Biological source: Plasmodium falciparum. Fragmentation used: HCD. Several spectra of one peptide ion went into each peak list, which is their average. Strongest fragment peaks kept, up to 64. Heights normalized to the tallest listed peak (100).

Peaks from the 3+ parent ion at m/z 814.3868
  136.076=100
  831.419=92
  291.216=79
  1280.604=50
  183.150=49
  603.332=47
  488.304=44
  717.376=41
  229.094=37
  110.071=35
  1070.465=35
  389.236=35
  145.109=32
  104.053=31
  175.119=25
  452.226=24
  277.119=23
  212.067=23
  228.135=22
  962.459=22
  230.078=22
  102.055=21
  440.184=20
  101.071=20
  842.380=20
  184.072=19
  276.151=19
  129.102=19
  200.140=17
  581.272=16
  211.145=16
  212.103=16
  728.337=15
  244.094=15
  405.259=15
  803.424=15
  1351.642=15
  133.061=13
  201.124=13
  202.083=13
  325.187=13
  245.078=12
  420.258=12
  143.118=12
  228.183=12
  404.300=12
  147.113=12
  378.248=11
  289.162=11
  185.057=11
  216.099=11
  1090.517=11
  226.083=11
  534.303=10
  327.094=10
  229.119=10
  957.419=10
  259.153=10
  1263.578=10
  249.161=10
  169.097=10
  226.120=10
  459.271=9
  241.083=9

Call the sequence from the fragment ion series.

The neutral mass of the precursor (m/z 814.3868, 3+) is 2440.139 Da.

y series (read from the C-terminus; start 19.018, water plus a proton):
y1 175.119: +156.101 = R
y2 289.162: +114.043 = N
y3 452.226: +163.064 = Y
y4 581.272: +129.046 = E
y5 728.337: +147.065 = F
y6 842.380: +114.043 = N
y8 1070.465: +228.085 = a gap that may be M + P, or N + N (this step gives no order)
y10 1280.604: +210.139 = a gap that may be L/I + P (this step gives no order)
y11 1351.642: +71.038 = A
Subtract the last y ion from the whole peptide (MH+): 1089.50 = a gap (residues unknown)

From a start of one proton (1.007), the b ions read from the N-terminal end:
b1 276.151: +275.144 = M with the terminal +144.10
b2 389.236: +113.085 = L/I
b3 488.304: +99.068 = V
b4 603.332: +115.028 = D
b5 717.376: +114.044 = N
b6 831.419: +114.043 = N
b7 962.459: +131.040 = M
b8 1090.517: +128.058 = Q

These singly charged ions give only part of the sequence: [iTRAQ4plex]-MLVDNNMQA[210.139][228.085]NFEYNR. Each L may be isoleucine.

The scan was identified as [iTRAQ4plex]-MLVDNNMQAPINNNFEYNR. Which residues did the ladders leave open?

PI weighs 210.137, for the gap of 210.139.
NN weighs 228.086, for the gap of 228.085.
Whole peptide: calculated 2440.139 Da, measured 2440.139.

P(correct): 0.99
Fragment annotation:
  101.071 imm(Q)
  102.055 imm(E)
  104.053 imm(M)
  136.076 imm(Y)
  145.109 intact tag
  169.097 internal AP
  175.119 y1
  183.150 internal PI-CO
  200.140 internal IN-CO
  202.083 internal DN-CO
  211.145 internal PI
  228.135 internal IN
  229.094 internal NN
  230.078 internal DN
  276.151 b1
  277.119 internal FE
  289.162 y2
  325.187 internal PIN
  389.236 b2
  440.184 internal FEY
  452.226 y3
  488.304 b3
  581.272 y4
  603.332 b4
  717.376 b5
  728.337 y5
  803.424 a6
  831.419 b6
  842.380 y6
  962.459 b7
  1070.465 y8
  1090.517 b8
  1263.578 y10-NH3
  1280.604 y10
  1351.642 y11